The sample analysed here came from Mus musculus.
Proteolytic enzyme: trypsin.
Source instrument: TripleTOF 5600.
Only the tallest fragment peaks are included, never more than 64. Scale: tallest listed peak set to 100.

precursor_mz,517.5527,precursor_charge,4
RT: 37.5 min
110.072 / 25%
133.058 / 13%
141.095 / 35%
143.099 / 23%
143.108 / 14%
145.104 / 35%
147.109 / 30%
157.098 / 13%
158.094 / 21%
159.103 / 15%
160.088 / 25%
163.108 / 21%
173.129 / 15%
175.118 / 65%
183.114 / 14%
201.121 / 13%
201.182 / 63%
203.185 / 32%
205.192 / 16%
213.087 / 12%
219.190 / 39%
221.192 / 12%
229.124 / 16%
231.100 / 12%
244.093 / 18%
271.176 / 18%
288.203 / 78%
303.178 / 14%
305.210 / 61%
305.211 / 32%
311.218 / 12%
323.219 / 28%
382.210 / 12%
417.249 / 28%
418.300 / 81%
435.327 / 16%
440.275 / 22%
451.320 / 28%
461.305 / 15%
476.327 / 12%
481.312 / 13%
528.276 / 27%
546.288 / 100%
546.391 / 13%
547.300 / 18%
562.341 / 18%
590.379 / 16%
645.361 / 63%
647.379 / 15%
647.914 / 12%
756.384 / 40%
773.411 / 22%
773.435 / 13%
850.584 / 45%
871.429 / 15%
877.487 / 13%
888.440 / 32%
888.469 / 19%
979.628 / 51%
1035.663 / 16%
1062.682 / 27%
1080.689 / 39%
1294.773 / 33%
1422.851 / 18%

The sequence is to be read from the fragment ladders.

A neutral mass of 2066.182 Da follows from the precursor at m/z 517.5527 with charge 4+.

y ladder, starting at 19.018 for water plus a proton, read from the C-terminus:
y1 175.118: +156.100 = R
y2 288.203: +113.085 = L/I
y3 417.249: +129.046 = E
y4 546.288: +129.039 = E
y5 645.361: +99.073 = V
y6 773.411: +128.050 = Q
y7 888.440: +115.029 = D
From the final y ion to the whole peptide (MH+): 1178.75 = a stretch that the mass alone does not identify

Reading from the N-terminal end, the b series starts at a proton (1.007):
b1 418.300: +417.293 = L/I with the terminal +304.21
b2 850.584: +432.284 = K(+304.21)
b3 979.628: +129.044 = E
b4 1080.689: +101.061 = T
b6 1294.773: +214.084 = a mass that would fit D + V
b7 1422.851: +128.078 = Q

Across the two ladders, b 1080.689 to the complement of y 888.440: 99.07 = V

It matches (+304.21)-IK(+304.21)ETVDQVEELR, which is 2066.183 Da by calculation. The steps do not tell L from I, so the letters chosen there are not shown by the ladders.

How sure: very high
Fragment matches: y_1-NH3 (158.09) | y_1 (175.12) | internal DQ (244.09) | y_2-NH3 (271.18) | y_2 (288.20) | tag ion (305.21) | y_3 (417.25) | b_1 (418.30) | b_3-H2O(2+) (481.31) | y_4-H2O (528.28) | y_4 (546.29) | b_5(2+) (590.38) | y_5 (645.36) | y_6-NH3 (756.38) | y_6 (773.41) | b_2 (850.58) | y_7-NH3 (871.43) | y_7 (888.44) | b_3 (979.63) | b_4-H2O (1062.68) | b_4 (1080.69) | b_6 (1294.77) | b_7 (1422.85)